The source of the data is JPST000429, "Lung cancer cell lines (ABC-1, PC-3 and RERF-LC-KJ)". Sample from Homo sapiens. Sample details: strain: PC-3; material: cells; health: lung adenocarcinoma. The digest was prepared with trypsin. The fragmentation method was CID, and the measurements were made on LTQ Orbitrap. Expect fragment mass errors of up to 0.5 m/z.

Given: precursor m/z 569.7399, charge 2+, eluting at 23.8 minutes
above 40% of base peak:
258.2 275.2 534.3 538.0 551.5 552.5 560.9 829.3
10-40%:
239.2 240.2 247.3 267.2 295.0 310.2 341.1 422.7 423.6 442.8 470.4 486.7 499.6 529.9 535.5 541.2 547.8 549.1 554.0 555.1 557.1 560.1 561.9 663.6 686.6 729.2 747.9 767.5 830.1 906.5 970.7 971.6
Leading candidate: APGEDPM[+15.9949]DYK (0.90)
Elemental formula: C48H71N11O19S
Error: +0.4 ppm
Intensity explained: 24%
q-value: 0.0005
Protein match: RAC-beta serine/threonine-protein kinase (AKT2, P31751)
Residues: 114-123
Order taken from the database: P2-D5, P6-D8, Y9-K10
What each peak is:
310.2	y2
470.4	b5
534.3	y9^2
560.9	prec-H2O^2
829.3	b8
830.1	b8+i